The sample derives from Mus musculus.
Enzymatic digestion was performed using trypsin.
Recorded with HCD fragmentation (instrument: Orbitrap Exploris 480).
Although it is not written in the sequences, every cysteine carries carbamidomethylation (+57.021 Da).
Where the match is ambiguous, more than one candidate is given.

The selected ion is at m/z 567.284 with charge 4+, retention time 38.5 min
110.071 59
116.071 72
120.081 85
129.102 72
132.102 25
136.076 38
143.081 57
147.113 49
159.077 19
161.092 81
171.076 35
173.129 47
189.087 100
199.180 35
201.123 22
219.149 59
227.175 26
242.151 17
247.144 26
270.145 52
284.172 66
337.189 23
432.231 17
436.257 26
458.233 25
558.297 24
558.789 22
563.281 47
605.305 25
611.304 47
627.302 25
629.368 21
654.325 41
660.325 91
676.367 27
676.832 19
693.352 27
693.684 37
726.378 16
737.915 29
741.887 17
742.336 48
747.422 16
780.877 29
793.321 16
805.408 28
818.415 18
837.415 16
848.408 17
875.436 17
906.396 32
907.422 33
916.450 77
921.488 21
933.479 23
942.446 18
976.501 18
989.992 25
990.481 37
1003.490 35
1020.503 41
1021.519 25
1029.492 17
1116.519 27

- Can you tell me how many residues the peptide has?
  The peptide has 21 residues.

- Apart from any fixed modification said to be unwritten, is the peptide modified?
  Negative.

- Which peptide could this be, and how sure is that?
  1. STVFGTLHVAHSSSLDEVDHK | 99%

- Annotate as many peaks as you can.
  110.071 [imm. H] | 120.081 [imm. F] | 129.102 [y1-H2O] | 147.113 [y1] | 159.077 [GT internal] | 161.092 [a2] | 171.076 [b2-H2O] | 173.129 [TV-CO internal] | 189.087 [b2] | 201.123 [TV internal] | 219.149 [VF-CO internal] | 247.144 [VF internal] | 270.145 [b3-H2O] | 284.172 [y2] | 611.304 [y17+++] | 627.302 [y5] | 660.325 [y18+++] | 693.352 [y19+++] | 693.684 [y19+++ M+1] | 742.336 [y6] | 780.877 [y14++] | 837.415 [y15++] | 916.450 [y17++] | 942.446 [y8] | 989.992 [y18++] | 1029.492 [y9] | 1116.519 [y10]

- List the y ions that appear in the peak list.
  y1, y2, y5, y6, y8, y9, y10, y14, y15, y17, y18 and y19.

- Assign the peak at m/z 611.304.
  The ion y17+++ gives the peak at m/z 611.304; it corresponds to the last 17 residues (GTLHVAHSSSLDEVDHK), charge 3+.